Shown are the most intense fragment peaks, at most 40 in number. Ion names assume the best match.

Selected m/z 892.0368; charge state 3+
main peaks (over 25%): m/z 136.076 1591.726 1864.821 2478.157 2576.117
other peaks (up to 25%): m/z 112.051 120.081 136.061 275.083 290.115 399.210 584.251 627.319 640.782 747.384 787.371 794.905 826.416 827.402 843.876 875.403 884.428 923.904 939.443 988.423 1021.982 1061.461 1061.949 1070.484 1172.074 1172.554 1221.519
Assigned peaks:
ion	m/z
y3	399.210
y5	627.319
y11++	640.782
y14	1591.726
y16++	875.403
y17	1864.821
y19++	1070.484
y14-H3PO4++	747.384
y14-H2O++	787.371
y16-H3PO4++	826.416
y17-H2O++	923.904
y18-NH3++	988.423
y19-H2O++	1061.461
b3-H3PO4	290.115
b5-H3PO4	584.251
F immonium	120.081
Y immonium	136.076
Proposed peptide: YS[+79.9663]GFFQDGTPLTGSRAS[+79.9663]DLDHSR
Certainty: 0.40
Alternatives: YS[+79.9663]GFFQDGTPLTGS[+79.9663]RASDLDHSR, probability 0.40; YS[+79.9663]GFFQDGTPLT[+79.9663]GSRASDLDHSR, probability 0.05
Localization is not certain.
Precursor neutral mass: 2673.089 Da

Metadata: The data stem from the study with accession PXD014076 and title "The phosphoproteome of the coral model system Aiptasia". Sample from Exaiptasia diaphana. Recorded for this sample: material: whole anemones; extract: TiO2 phosphopeptide enrichment after high pH fractionation. Protease for the digest: trypsin. The peak lists were processed by MaxQuant, which moves fragments of known charge to their 1+ m/z.